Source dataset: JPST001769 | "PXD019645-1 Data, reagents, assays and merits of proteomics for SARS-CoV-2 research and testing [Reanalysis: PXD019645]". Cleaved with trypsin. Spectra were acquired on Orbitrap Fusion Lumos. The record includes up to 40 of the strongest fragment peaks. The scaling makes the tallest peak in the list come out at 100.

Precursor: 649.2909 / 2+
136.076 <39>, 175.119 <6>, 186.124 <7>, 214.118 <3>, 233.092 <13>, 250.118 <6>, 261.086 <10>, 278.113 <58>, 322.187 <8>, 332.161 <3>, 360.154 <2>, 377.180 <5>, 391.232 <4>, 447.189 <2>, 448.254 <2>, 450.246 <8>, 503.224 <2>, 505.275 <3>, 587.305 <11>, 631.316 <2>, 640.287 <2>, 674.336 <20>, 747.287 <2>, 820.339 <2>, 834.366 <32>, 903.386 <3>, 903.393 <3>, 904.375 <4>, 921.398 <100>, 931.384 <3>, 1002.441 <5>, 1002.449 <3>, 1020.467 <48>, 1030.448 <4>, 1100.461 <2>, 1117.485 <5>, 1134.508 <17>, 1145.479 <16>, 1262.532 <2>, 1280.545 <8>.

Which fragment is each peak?
175.12 y(1); 322.19 y(2); 450.25 y(3); 587.31 y(4); 674.34 y(5); 834.37 y(6); 921.40 y(7); 1020.47 y(8); 1134.51 y(9); 278.11 b(2); 377.18 b(3); 903.39 y(7)-H2O; 904.38 y(7)-NH3; 1002.45 y(8)-H2O; 1117.49 y(9)-NH3; 261.09 b(2)-NH3; 360.15 b(3)-NH3; 447.19 b(4)-NH3; 250.12 a(2); 640.29 prec-H2O²⁺; 186.12 int. NV-CO; 214.12 int. NV; 136.08 Y immonium

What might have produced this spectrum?
YNVSC[Carbamidomethyl]SHQFR 0.99

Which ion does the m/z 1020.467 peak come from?
m/z 1020.467 corresponds to y(8), i.e. the last 8 residues (VSCSHQFR), charge 1+.

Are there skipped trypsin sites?
It has none.